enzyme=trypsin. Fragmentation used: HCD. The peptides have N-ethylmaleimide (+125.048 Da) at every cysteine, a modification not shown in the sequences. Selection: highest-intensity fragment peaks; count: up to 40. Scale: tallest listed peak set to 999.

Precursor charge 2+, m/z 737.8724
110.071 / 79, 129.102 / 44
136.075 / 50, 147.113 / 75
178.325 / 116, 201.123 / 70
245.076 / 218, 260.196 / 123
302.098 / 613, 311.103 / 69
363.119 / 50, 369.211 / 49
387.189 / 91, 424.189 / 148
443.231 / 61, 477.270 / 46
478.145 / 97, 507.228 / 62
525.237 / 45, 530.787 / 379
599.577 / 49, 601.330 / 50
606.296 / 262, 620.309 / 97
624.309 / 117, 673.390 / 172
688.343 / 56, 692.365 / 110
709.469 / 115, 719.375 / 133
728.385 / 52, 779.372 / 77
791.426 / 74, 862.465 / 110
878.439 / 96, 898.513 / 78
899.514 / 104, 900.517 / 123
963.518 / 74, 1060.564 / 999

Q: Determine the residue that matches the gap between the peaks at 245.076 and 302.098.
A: A gap of 57.022 fits glycine (G), residue mass 57.021.

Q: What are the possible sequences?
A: DEGLPTAVTNATSAK [near certain, 99%]

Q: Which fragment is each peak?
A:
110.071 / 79 unassigned, 129.102 / 44 y1-H2O
136.075 / 50 unassigned, 147.113 / 75 y1
178.325 / 116 unassigned, 201.123 / 70 y2-NH3
245.076 / 218 b2, 260.196 / 123 unassigned
302.098 / 613 b3, 311.103 / 69 unassigned
363.119 / 50 unassigned, 369.211 / 49 internal GLPT
387.189 / 91 unassigned, 424.189 / 148 unassigned
443.231 / 61 unassigned, 477.270 / 46 y5
478.145 / 97 unassigned, 507.228 / 62 unassigned
525.237 / 45 unassigned, 530.787 / 379 y11++
599.577 / 49 unassigned, 601.330 / 50 unassigned
606.296 / 262 unassigned, 620.309 / 97 unassigned
624.309 / 117 unassigned, 673.390 / 172 unassigned
688.343 / 56 unassigned, 692.365 / 110 y7
709.469 / 115 unassigned, 719.375 / 133 unassigned
728.385 / 52 unassigned, 779.372 / 77 unassigned
791.426 / 74 y8, 862.465 / 110 y9
878.439 / 96 unassigned, 898.513 / 78 unassigned
899.514 / 104 unassigned, 900.517 / 123 unassigned
963.518 / 74 y10, 1060.564 / 999 y11

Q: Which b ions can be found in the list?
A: b2 and b3.

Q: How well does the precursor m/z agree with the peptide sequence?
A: With a calculated m/z of 737.8728, the error comes to -0.6 ppm.

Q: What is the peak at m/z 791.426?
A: The ion at m/z 791.426 is y8, corresponding to the last 8 residues (VTNATSAK), charge 1+.